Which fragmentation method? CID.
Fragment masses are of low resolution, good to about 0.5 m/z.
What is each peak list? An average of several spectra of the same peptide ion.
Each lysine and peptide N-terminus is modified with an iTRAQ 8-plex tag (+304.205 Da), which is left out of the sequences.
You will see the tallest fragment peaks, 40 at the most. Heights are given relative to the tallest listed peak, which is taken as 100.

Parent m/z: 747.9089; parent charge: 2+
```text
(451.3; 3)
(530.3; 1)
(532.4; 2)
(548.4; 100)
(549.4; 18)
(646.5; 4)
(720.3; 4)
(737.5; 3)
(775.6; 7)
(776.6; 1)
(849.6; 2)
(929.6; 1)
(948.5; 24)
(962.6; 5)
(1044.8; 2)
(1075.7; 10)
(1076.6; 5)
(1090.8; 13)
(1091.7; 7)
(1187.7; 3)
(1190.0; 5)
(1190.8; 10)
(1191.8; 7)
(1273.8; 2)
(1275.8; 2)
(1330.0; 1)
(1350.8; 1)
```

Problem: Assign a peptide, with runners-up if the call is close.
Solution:
  DILEGDPYLR - confident, 99%

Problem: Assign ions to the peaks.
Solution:
- 451.3: y3
- 548.4: y4
- 549.4: y4 isotope
- 646.5: b3
- 720.3: y6
- 775.6: b4
- 776.6: b4 isotope
- 849.6: y7
- 929.6: b6-H2O
- 962.6: y8
- 1044.8: b7
- 1075.7: y9
- 1076.6: y9 isotope

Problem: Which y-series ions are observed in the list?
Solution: y3, y4, y6, y7, y8 and y9.

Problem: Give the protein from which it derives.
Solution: Phosphoenolpyruvate carboxylase 2 (PPC2, Q5GM68), residues 872 to 881.

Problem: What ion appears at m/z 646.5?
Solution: Ion b3 is the peak at m/z 646.5: the first 3 residues (DIL), charge 1+.

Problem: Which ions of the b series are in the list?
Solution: b3, b4 and b7.